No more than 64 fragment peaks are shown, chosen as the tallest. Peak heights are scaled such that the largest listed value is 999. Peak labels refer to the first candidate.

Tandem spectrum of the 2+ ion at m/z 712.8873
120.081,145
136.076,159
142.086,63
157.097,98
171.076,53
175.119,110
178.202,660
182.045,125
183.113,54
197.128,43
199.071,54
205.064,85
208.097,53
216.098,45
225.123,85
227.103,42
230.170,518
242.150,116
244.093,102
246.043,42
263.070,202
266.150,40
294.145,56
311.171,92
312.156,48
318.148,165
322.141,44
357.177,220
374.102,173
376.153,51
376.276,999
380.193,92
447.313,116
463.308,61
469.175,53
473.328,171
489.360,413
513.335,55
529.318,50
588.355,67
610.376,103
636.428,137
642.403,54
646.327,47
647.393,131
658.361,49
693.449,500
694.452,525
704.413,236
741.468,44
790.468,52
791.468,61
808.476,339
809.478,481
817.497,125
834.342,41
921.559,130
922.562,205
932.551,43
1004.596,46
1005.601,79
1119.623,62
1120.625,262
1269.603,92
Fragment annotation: y1+ = 376.276 | y2+ = 489.360 | y3+ = 636.428 | y4+ = 693.449 | y5+ = 808.476 | y6+ = 921.559 | b2+ = 242.150 | b3+ = 357.177 | y5-H2O+ = 790.468 | y7-CH4SO+ = 1004.596 | y8-CH4SO+ = 1119.623 | b2-NH3+ = 225.123 | internal-DM[+15.9949]L = 376.153 | F immonium = 120.081 | tag ion = 230.170
Shortlist:
- LQDM[+15.9949]LDGFIK[+229.1629], probability 99%
PTMs: oxidation on M4 and a TMT 6/10/11-plex tag on K10 | Elemental formula: C61[13C]4H106N13[15N]O19S | Theoretical neutral mass: 1423.7584 Da | Mass error: +1.2 ppm | Bond coverage: 8 of 9 | Measured neutral mass: 1423.760 Da

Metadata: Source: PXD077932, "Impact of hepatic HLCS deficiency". The sample was taken from Mus musculus. Experimental condition: run type: fraction series; material: liver; genotype: Hlcs floxed; time: 24 h fasted; tmt mix: eGFP-injected control and iCre-injected Hlcs liver knockout; fraction: 15. The proteins were cleaved with trypsin. Fragmentation by HCD; spectra measured on Orbitrap Fusion Lumos.